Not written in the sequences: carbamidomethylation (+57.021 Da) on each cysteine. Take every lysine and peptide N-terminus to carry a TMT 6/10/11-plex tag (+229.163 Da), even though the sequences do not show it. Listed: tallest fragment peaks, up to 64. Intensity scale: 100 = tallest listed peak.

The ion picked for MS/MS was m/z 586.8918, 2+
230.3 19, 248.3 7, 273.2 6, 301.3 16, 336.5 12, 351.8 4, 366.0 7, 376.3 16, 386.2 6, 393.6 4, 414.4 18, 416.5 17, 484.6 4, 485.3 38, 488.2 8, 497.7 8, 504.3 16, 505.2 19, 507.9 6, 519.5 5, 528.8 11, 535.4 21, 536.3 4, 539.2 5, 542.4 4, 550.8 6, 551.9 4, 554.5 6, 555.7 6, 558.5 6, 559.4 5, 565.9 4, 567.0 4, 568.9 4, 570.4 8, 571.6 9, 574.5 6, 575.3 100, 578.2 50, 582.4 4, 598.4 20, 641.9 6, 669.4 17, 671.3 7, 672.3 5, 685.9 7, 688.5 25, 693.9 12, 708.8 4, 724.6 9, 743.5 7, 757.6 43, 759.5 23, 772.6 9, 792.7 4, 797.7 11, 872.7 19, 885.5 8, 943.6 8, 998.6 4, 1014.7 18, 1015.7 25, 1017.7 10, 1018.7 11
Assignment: AIALAQK
Estimated confidence: 75%
Other candidates: ALAIAQK (25%)
Mass alone cannot separate the I and L versions.
Observed mass: 1171.769 Da
Ion assignments for the first candidate: y3 = 575.3, precursor-H2O++ = 578.2, b3 = 485.3, y4 = 688.5, y5 = 759.5, b4 = 598.4, y6 = 872.7, b2 = 414.4, b5 = 669.4, b1 = 301.3, y2 = 504.3, y1 = 376.3, b6 = 797.7, y3-NH3 = 558.5, a1 = 273.2, a2 = 386.2

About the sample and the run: Taxon: Paratrimastix pyriformis. Sample details: material: cells; tmt channels: differential centrifugation subcellular fractions (LOPIT). The digest was prepared with trypsin. Which instrument and fragmentation? Orbitrap Fusion and CID. The fragment scans are low resolution (about ±0.5 m/z).